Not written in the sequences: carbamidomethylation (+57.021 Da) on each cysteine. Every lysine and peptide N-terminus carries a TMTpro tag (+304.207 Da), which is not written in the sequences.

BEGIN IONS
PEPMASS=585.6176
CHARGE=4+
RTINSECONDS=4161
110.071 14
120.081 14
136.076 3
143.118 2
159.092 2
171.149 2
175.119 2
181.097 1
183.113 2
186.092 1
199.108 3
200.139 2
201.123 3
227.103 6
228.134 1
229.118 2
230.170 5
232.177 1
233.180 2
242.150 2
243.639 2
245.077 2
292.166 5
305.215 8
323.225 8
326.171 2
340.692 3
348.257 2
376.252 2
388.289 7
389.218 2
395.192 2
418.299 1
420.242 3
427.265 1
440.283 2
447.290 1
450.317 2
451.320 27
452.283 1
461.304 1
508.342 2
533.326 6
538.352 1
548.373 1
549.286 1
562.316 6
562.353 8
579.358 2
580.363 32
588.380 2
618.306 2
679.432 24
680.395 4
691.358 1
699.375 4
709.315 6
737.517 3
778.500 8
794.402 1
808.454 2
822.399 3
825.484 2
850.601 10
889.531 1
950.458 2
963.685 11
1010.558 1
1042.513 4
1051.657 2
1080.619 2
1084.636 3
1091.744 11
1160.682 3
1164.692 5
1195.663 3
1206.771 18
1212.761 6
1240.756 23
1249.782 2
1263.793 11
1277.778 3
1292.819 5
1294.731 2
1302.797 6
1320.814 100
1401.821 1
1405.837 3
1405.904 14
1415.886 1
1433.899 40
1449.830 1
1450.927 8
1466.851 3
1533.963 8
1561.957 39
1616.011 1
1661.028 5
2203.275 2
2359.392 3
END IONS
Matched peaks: 451.320 y1 +K | 580.363 y2 +E | 679.432 y3 +V | 778.500 y4 +V | 737.517 b1 +K | 850.601 b2 +I | 963.685 b3 +L | 1091.744 b4 +Q | 1206.771 b5 +D | 1263.793 b6 +G | 1320.814 b7 +G | 1433.899 b8 +L | 1561.957 b9 +Q | 1661.028 b10 +V | 562.353 y2-H2O | 889.531 y5-NH3 | 1302.797 b7-H2O | 1415.886 b8-H2O | 1292.819 a7 | 1405.904 a8 | 1533.963 a9 | 200.139 int. QV-CO | 201.123 int. VE-CO | 228.134 int. QV | 229.118 int. VE | 242.150 int. LQ | 305.215 cleaved tag
Match: KILQDGGLQVVEK
Confidence in the match: 0.99
Modified residues: only the fixed ones
Calculated monoisotopic mass: 2338.4406 Da
Mass error: +0.3 ppm
Explained intensity: 63%
Backbone bonds with an ion: 12 of 12
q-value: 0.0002
Residues whose order the peaks leave open: none

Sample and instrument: Sample: Rattus norvegicus. Experimental condition: material: hippocampus; time: young adult (8 weeks old at start); tmt mix: ethanol gavage and water gavage rats; fraction: 12. Digestion enzyme: trypsin. Spectra were acquired on Q Exactive HF.